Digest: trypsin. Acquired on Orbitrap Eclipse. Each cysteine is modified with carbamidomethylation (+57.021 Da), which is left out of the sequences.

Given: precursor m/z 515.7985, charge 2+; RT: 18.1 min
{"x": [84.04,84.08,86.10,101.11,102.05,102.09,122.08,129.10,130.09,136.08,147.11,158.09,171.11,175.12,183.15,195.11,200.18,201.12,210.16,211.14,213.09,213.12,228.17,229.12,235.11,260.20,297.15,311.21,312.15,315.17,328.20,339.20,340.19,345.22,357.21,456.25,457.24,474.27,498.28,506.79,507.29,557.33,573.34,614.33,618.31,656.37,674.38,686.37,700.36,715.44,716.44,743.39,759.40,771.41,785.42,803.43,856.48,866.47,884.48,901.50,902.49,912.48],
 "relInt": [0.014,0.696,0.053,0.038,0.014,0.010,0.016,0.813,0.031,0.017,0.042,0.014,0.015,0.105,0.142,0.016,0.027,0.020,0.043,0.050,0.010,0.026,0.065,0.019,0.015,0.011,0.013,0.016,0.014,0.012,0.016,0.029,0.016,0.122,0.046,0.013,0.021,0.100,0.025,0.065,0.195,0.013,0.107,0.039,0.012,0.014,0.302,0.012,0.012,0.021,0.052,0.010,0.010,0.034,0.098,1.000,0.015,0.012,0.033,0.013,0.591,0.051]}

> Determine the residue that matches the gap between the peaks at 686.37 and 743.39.
The gap amounts to 57.02; the matching residue is glycine (G) at residue mass 57.02.

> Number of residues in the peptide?
9 residues long.

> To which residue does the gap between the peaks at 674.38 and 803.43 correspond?
Delta = 129.05; match: glutamate (E) (residue mass 129.04).

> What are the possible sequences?
- KVETVEGLR [99%]

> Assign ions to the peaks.
175.12 = y1; 345.22 = y3; 474.27 = y4; 573.34 = y5; 674.38 = y6; 803.43 = y7; 902.49 = y8; 228.17 = b2; 357.21 = b3; 557.33 = b5; 686.37 = b6; 743.39 = b7; 856.48 = b8; 158.09 = y1-17; 328.20 = y3-17; 456.25 = y4-18; 457.24 = y4-17; 656.37 = y6-18; 785.42 = y7-18; 884.48 = y8-18; 210.16 = b2-18; 211.14 = b2-17; 339.20 = b3-18; 340.19 = b3-17; 101.11 = a1; 200.18 = a2; 506.79 = p-18^2+; 507.29 = p-17^2+; 171.11 = internal-GL; 201.12 = internal-TV; 229.12 = internal-VE; 84.04 = imm. E-18; 84.08 = imm. K-17; 86.10 = imm. L/I; 102.05 = imm. E

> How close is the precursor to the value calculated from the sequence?
Error +0.6 ppm vs. calculated m/z 515.7982.

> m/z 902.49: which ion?
For m/z 902.49, the assignment is y8: the last 8 residues (VETVEGLR), charge 1+.

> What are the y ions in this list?
y1, y3, y4, y5, y6, y7 and y8.

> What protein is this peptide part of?
Uncharacterized protein (KIW84_010786, A0A9D4YN09, Pisum sativum), residues 360 to 368.